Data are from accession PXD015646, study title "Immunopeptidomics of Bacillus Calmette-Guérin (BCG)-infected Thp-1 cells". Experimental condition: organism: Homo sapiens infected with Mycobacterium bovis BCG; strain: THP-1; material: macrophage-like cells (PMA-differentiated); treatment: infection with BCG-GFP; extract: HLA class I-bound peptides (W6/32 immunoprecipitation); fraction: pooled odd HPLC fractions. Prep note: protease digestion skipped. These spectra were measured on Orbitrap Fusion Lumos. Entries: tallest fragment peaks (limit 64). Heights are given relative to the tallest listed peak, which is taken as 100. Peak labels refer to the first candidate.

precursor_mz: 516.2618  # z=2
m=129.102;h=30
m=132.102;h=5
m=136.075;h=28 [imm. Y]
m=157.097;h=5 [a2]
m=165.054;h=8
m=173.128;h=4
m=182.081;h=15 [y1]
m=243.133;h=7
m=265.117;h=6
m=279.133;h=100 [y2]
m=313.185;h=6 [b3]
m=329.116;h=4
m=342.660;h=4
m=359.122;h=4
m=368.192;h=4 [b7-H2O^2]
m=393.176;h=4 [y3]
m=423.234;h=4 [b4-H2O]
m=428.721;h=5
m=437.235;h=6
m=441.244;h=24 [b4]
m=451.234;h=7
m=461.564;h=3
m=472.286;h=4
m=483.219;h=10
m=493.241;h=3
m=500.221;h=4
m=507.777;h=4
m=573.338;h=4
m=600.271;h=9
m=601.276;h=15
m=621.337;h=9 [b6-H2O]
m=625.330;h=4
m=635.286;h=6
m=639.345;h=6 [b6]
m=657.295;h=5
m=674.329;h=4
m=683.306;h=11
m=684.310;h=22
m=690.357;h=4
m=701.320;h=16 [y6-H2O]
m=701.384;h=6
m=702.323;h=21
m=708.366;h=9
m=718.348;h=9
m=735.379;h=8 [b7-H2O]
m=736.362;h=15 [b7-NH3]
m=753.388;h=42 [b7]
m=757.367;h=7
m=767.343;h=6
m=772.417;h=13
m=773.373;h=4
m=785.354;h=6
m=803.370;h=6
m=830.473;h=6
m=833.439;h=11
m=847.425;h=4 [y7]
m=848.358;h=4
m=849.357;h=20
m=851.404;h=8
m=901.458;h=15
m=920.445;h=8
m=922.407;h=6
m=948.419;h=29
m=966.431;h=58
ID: SPKQPTNPY (99%)
PTMs: none
Chemical formula: C46H70N12O15
Precursor mass error: +0.7 ppm
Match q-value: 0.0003